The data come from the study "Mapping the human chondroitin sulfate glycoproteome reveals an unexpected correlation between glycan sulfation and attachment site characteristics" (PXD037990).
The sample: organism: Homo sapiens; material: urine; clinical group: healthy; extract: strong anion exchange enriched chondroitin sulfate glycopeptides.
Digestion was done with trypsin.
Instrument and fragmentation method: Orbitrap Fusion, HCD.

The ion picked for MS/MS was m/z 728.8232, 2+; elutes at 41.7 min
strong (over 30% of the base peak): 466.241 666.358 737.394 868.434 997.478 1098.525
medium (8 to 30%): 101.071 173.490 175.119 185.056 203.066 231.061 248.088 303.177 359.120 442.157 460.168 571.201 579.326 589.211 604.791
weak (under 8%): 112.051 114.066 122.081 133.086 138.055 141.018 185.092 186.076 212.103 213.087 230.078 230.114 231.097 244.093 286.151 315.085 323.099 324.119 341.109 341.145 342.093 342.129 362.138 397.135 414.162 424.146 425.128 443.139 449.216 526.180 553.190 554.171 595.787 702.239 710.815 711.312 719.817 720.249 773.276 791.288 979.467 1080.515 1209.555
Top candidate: DDQTEMASIYQR - very high, 99%
Modifications: none | Chemical formula: C59H93N17O24S | Intensity explained: 86% | Bonds covered: 10 of 11 | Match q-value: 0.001 | Measured neutral mass: 1455.632 Da
Annotation: 175.119 = y1, 303.177 = y2, 466.241 = y3, 579.326 = y4, 666.358 = y5, 737.394 = y6, 868.434 = y7, 997.478 = y8, 1098.525 = y9, 231.061 = b2, 359.120 = b3, 460.168 = b4, 589.211 = b5, 720.249 = b6, 791.288 = b7, 286.151 = y2-NH3, 449.216 = y3-NH3, 979.467 = y8-H2O, 1080.515 = y9-H2O, 1209.555 = y10-NH3, 604.791 = y10-H2O++, 341.109 = b3-H2O, 342.093 = b3-NH3, 442.157 = b4-H2O, 443.139 = b4-NH3, 571.201 = b5-H2O, 702.239 = b6-H2O, 773.276 = b7-H2O, 203.066 = a2, 719.817 = precursor-H2O++, 212.103 = internal QT-H2O, 213.087 = internal TE-H2O, 230.114 = internal QT, 231.097 = internal TE, 244.093 = internal DQ, 362.138 = internal TEM, 101.071 = immonium Q